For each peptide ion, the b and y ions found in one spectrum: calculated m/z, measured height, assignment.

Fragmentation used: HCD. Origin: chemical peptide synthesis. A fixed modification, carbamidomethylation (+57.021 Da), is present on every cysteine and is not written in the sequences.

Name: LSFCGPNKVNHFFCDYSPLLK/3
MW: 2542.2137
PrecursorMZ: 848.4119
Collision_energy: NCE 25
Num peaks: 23
147.113 328 y1
201.123 177 b2
260.197 331 y2
470.334 297 y4
508.222 181 b4
627.806 676 b11++
701.340 608 b12++
713.845 183 y11++
720.429 181 y6
770.866 177 y12++
774.874 387 b13++
835.456 262 y7
912.403 469 b15++
989.996 205 y16++
995.487 551 y8
1018.507 779 y17++
1037.451 352 b17++
1085.977 162 b18++
1098.522 301 y18++
1117.546 183 b10
1142.555 999 y9
1172.056 321 y19++
1289.623 313 y10

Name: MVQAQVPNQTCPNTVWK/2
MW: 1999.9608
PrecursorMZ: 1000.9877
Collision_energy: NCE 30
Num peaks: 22
147.113 23 y1
231.116 105 b2
333.192 117 y2
359.175 367 b3
430.212 250 b4
432.261 29 y3
533.308 31 y4
558.270 244 b5
647.351 5 y5
657.339 171 b6
672.822 83 y11++
722.356 31 y12++
744.404 342 y6
868.435 5 b8
904.435 108 y7
1005.482 98 y8
1133.541 37 y9
1247.584 37 y10
1344.636 999 y11
1443.705 124 y12
1571.763 18 y13
1642.801 27 y14

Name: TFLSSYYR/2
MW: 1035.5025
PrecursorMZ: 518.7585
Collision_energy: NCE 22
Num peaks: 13
175.119 11 y1
249.123 640 b2
338.182 17 y2
362.207 126 b3
394.701 41 y6++
449.239 33 b4
468.235 29 y7++
501.246 50 y3
536.271 2 b5
588.278 135 y4
675.310 553 y5
788.394 999 y6
935.462 21 y7